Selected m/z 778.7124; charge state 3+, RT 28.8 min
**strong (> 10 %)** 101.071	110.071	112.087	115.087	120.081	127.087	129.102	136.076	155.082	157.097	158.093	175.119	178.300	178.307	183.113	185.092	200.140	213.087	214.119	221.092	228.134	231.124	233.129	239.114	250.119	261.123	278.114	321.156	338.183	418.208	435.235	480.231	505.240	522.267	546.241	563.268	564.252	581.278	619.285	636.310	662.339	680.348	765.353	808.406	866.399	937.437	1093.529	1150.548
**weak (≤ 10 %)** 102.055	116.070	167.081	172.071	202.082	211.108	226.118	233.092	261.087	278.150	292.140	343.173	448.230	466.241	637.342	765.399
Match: GNK[Carbamyl]HTVQVNYGGVATENSPYR, fair; or [Carbamyl]-GNKHTVQVNYGGVATENSPYR, speculative
Protein: Calponin-homology (CH) domain-containing protein (O3P69_012876, A0AAW0TUK1)
Precursor neutral mass: 2333.115 Da
Fragment ions (first sequence):
ion	m/z
Imm-Q	101.071
Imm-E	102.055
Imm-H	110.071
Imm-R-NH3	112.087
int(GV-CO)	129.102
Imm-Y	136.076
int(GV)	157.097
y1-NH3	158.093
int(SP-H2O)	167.081
b2	172.071
y1	175.119
int(SP)	185.092
int(VQ-CO)	200.140
int(NS)	202.082
int(VN)	214.119
int(YG)	221.092
int(VQ)	228.134
int(PY-CO)	233.129
int(HT)	239.114
int(NY-CO)	250.119
int(PY)	261.123
int(NY)	278.114
y2-NH3	321.156
y2	338.183
b3	343.173
y3-NH3	418.208
y3	435.235
int(HTVQ)	466.241
b4	480.231
y4-NH3	505.240
y4	522.267
b5-H2O	563.268
b5-NH3	564.252
b5	581.278
y5-NH3	619.285
y5	636.310
b6-H2O	662.339
b6	680.348
y6	765.353
b7	808.406
y7	866.399
y8	937.437
y10	1093.529
y11	1150.548

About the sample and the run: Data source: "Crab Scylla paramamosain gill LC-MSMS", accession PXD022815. The sample under study is from Scylla paramamosain. Protein cleavage by trypsin. These are HCD spectra acquired on Orbitrap Fusion Lumos.